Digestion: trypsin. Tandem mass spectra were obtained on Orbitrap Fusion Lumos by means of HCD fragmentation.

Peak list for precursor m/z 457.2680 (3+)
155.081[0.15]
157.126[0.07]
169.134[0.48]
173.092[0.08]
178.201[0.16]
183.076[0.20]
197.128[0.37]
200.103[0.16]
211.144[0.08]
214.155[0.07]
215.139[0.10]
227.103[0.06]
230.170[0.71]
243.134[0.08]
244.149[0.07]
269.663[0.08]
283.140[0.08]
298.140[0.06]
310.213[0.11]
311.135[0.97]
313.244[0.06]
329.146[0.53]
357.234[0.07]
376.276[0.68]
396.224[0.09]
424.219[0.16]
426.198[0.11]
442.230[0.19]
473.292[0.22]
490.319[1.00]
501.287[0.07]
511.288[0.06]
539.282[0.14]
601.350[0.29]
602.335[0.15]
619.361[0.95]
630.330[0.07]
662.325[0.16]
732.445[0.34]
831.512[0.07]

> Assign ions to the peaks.
y1 376.28 | y2 490.32 | y3 619.36 | y4 732.45 | y5 831.51 | b3 329.15 | b4 442.23 | b5 539.28 | y2-17 473.29 | y3-18 601.35 | y3-17 602.34 | b2-18 183.08 | b3-18 311.14 | b4-18 424.22 | a2 173.09 | a5 511.29 | internal-PV-28 169.13 | internal-PV 197.13 | internal-AQ 200.10 | internal-LP 211.14 | internal-IE-28 215.14 | internal-IE 243.13 | internal-LPV 310.21 | tag ion 230.17

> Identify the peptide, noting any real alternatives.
{"EAQLPVIENK(+229.16)": 0.99}

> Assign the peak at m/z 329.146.
Assignment for m/z 329.146: b3, i.e. the first 3 residues (EAQ), charge 1+.

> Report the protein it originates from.
Plasminogen (Plg, P20918), residues 720 to 729.

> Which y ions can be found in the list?
y1, y2, y3, y4 and y5.

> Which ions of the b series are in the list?
b3, b4 and b5.